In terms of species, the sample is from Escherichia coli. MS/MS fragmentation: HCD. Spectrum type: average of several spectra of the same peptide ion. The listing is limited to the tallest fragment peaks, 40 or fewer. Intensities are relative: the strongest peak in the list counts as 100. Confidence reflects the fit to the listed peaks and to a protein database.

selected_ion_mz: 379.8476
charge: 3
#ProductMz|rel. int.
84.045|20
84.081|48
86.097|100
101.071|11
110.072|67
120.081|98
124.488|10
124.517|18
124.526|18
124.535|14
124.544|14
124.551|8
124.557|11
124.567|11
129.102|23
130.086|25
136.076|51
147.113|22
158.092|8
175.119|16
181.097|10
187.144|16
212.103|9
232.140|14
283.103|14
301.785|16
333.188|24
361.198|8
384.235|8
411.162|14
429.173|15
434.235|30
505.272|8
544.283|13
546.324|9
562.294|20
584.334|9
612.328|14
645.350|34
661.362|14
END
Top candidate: QGNEFGATTGR (confident)
Calculated mass: 1136.5210 Da
Share of listed intensity explained: 34%
Cleavages seen: 7 of 10
Protein: Adenylosuccinate synthetase (purA, P0A7D4)
Location: 294-304
Taxon: Escherichia coli
Residues the ladder does not order: Q1-E4
Labelled peaks:
84.045  immonium E-18
101.071  a(1)
120.081  immonium F
158.092  a(2)
175.119  y(1)
232.140  y(2)
283.103  b(3)-17
333.188  y(3)
411.162  b(4)-18
429.173  b(4)
434.235  y(4)
505.272  y(5)
544.283  y(6)-18
562.294  y(6)